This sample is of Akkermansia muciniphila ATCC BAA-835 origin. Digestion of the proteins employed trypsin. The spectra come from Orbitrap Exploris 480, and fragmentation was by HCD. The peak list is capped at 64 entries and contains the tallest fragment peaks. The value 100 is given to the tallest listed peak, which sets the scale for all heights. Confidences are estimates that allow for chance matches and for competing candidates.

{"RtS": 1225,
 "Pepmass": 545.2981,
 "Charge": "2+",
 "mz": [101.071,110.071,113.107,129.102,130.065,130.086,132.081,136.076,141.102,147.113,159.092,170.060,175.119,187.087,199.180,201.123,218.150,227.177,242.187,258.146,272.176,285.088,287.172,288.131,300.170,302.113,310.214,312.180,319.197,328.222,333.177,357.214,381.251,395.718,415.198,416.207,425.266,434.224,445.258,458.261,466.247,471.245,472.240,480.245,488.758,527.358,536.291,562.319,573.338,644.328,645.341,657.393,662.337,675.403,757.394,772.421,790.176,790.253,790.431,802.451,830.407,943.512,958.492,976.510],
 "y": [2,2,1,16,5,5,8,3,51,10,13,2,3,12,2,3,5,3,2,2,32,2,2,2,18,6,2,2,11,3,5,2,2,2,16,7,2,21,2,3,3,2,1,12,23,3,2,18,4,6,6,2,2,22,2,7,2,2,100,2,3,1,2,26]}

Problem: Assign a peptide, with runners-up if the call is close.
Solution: LWDIKTGEK [90%]

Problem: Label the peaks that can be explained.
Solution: 790.431 -> y7; 272.176 -> a2; 976.510 -> y8; 488.758 -> y8^2+; 675.403 -> y6; 434.224 -> y4; 300.170 -> b2; 562.319 -> y5; 415.198 -> b3; 129.102 -> y1-H2O; 159.092 -> imm(W); 480.245 -> y8-NH3^2+; 147.113 -> y1; 772.421 -> y7-H2O; 302.113 -> internal WD; 333.177 -> y3; 130.086 -> y1-NH3; 458.261 -> internal DIKT; 258.146 -> y2-H2O; 395.718 -> y7^2+; 657.393 -> y6-H2O; 958.492 -> y8-H2O; 357.214 -> internal DIK; 242.187 -> internal IK; 287.172 -> internal KTG; 536.291 -> prec-H2O^2+

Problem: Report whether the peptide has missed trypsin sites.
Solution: 1: after K5.

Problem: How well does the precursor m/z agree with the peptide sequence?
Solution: We calculate m/z 545.3006, so the error is -4.6 ppm.

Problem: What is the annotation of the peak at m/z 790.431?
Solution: You are looking at y7 at m/z 790.431, which corresponds to the last 7 residues (DIKTGEK), charge 1+.

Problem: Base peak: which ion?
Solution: The annotation at m/z 790.431 is y7, which stands for the last 7 residues (DIKTGEK), charge 1+.